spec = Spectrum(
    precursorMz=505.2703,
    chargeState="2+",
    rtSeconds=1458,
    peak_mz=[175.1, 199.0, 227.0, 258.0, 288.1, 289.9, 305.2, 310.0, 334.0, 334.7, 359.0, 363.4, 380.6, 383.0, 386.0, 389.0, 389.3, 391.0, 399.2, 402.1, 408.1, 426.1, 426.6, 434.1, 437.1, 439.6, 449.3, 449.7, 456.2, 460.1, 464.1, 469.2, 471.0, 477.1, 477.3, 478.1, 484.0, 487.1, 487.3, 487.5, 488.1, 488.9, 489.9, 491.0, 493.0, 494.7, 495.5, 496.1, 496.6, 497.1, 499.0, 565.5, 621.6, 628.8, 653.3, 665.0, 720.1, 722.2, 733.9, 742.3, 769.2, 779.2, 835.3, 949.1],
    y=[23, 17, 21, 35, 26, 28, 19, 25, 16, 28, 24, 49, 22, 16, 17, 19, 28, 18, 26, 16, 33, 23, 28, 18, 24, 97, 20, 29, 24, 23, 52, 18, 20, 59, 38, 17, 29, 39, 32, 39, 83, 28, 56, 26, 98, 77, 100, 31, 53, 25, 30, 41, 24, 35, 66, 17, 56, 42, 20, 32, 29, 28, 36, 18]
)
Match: none found

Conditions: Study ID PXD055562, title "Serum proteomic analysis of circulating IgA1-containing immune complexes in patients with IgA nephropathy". The sample under study is from Homo sapiens. Proteins were subjected to digestion with trypsin. Acquisition: CID on LTQ Orbitrap Velos. Expect fragment mass errors of up to 0.5 m/z.